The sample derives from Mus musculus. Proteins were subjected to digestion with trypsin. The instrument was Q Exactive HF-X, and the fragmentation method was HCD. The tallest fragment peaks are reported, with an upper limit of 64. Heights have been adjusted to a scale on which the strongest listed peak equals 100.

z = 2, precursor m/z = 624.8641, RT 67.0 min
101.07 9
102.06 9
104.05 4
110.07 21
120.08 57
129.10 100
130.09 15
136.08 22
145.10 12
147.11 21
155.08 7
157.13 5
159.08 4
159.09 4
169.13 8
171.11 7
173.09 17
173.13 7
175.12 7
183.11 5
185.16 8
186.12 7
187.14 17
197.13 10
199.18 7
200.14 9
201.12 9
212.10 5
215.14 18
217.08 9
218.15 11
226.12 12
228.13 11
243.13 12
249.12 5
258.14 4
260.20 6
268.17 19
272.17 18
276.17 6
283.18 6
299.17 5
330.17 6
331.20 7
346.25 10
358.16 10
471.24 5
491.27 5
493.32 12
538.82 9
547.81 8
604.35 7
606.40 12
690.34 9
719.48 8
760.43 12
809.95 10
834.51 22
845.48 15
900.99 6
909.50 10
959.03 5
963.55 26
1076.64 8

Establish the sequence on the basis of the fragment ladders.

The precursor at m/z 624.8641, charge 2+, has a neutral mass of 1247.714 Da.

y ions, from the C-terminus, starting at water plus a proton (19.018):
y1 147.11: +128.09 = K
y2 218.15: +71.04 = A
y3 346.25: +128.10 = K
y4 493.32: +147.07 = F
y5 606.40: +113.08 = L/I
y6 719.48: +113.08 = L/I
y7 834.51: +115.03 = D
y8 963.55: +129.04 = E
y9 1076.64: +113.09 = L/I
End of the y ladder to MH+: 172.08 = maybe A + T; order not shown

Result: <172.08>LEDLLFKAK, incomplete where a mass is shown. Mass does not tell L from I, so L stands for either.

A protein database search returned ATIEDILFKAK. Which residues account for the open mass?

172.08: AT, 172.085 by calculation
The whole peptide comes to 1247.713 Da, against 1247.714 measured.

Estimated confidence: 99%
Explained peaks:
129.10	y1-H2O
120.08	F immonium
963.55	y8
834.51	y7
147.11	y1
268.17	b3-H2O
173.09	b2
130.09	y1-NH3
145.10	a2
606.40	y5
493.32	y4
218.15	y2
346.25	y3
358.16	internal-IED
102.06	E immonium
200.14	y2-H2O
201.12	y2-NH3
538.82	y9++
719.48	y6
1076.64	y9
155.08	b2-H2O